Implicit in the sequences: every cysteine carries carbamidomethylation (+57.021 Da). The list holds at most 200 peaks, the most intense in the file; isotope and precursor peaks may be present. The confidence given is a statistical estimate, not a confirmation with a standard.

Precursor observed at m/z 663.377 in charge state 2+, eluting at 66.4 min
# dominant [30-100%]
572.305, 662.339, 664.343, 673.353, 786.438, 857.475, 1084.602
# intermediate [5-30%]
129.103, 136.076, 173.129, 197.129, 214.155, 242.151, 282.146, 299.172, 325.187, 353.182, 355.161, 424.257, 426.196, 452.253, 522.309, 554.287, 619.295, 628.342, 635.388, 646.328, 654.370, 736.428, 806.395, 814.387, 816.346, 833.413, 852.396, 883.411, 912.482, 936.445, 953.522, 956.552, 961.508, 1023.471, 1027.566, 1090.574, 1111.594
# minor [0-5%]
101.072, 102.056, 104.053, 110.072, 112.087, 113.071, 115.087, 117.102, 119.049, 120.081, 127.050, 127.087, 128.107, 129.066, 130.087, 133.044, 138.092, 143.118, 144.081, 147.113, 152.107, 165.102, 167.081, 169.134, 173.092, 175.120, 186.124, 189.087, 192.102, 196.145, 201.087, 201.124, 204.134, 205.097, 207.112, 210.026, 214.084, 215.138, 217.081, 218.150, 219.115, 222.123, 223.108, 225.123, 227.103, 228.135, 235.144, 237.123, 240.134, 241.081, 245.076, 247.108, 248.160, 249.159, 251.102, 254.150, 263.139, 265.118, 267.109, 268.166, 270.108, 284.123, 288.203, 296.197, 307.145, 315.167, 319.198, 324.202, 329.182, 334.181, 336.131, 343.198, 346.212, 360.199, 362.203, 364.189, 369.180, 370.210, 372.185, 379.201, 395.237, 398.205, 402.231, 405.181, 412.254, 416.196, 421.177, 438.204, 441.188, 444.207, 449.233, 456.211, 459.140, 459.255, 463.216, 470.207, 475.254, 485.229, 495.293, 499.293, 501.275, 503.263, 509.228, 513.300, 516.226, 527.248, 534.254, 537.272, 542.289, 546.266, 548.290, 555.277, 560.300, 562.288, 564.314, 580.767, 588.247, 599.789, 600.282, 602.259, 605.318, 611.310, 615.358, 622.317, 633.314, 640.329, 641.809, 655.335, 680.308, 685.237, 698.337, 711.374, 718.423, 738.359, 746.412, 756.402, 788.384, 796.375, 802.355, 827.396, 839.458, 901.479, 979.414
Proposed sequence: QLGAVALTPEQAK - 99%
Formula: C58H100N16O19; Calculated mass: 1324.7351 Da; Explained intensity: 46%; Bonds covered: 11 of 12; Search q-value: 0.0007; Protein match: Toxofilin (toxofilin, Q9NG25); Protein positions: 96-108; Peptide ends: one end was not made by the enzyme; Residues the ladder does not order: Q1-L2
Annotation: 101.072 [a1], 102.056 [immonium E], 129.066 [int. GA], 129.103 [y1-H2O], 130.087 [y1-NH3], 147.113 [y1], 197.129 [int. LT-H2O], 201.124 [y2-NH3], 214.155 [a2], 215.138 [int. LT], 218.150 [y2], 225.123 [b2-NH3], 227.103 [int. PE], 228.135 [int. GAV], 242.151 [b2], 282.146 [b3-NH3], 299.172 [b3], 329.182 [y3-NH3], 346.212 [y3], 353.182 [b4-NH3], 355.161 [int. PEQ], 370.210 [b4], 426.196 [int. PEQA], 452.253 [b5-NH3], 456.211 [int. TPEQ], 475.254 [y4], 522.309 [b6-H2O], 555.277 [y5-NH3], 572.305 [y5], 635.388 [b7-H2O], 654.370 [p-H2O^2], 673.353 [y6], 786.438 [y7], 839.458 [y8-H2O], 857.475 [y8], 956.552 [y9], 1084.602 [y11]

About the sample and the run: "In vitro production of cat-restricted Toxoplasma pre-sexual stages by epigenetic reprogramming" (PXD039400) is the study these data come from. Species in the dataset: Homo sapiens and Toxoplasma gondii RH. The proteins were cleaved with trypsin. The peptides were measured on Q Exactive HF.